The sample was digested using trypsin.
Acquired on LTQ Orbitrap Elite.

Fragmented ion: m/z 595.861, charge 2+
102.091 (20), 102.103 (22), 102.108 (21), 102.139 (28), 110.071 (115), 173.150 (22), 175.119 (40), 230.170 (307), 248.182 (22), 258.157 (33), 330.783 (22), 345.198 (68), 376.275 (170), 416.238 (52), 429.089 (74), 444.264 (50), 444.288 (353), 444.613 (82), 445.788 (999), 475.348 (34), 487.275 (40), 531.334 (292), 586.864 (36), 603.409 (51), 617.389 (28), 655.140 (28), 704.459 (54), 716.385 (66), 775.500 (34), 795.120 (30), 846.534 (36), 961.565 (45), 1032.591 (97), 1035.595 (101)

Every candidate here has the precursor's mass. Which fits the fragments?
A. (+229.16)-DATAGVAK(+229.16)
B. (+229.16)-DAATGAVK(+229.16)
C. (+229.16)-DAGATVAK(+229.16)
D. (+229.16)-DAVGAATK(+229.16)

Best fit: B
Matches (b and y ions) = 6 for A, 10 for B, 5 for C and 5 for D.

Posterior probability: 99%
Labelled peaks: tag ion (230.170), b1 (345.198), y1 (376.275), b2 (416.238), y2 (475.348), b3 (487.275), prec-H2O^2 (586.864), y4 (603.409), y5 (704.459), b6 (716.385), y6 (775.500), y7 (846.534)